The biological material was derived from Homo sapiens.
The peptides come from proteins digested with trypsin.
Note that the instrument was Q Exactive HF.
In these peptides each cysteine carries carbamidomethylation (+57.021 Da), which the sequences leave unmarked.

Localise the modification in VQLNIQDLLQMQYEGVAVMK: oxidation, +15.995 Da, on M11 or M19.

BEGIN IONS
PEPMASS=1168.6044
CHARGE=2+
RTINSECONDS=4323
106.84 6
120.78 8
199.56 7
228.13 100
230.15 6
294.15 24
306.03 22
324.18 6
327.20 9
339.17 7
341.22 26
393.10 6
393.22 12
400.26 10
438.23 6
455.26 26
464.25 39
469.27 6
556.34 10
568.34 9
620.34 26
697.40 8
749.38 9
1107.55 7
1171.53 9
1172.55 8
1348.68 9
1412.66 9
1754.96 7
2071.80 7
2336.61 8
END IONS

With the modification at M19, the peptide reads VQLNIQDLLQMQYEGVAVM(ox)K. The ion evidence from y2 at 294.15, y4 at 464.25 and y6 at 620.34 matches a modified M19 and not a modification on M11.

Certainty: secure
Annotation:
- 228.13: b2
- 464.25: y4
- 620.34: y6
- 341.22: b3
- 455.26: b4
- 294.15: y2
- 393.22: y3
- 556.34: y6-CH4SO
- 400.26: y4-CH4SO
- 749.38: y7
- 568.34: b5
- 327.20: int GVAV
- 1107.55: y10-CH4SO
- 438.23: b4-NH3
- 230.15: y2-CH4SO
- 469.27: int QLNI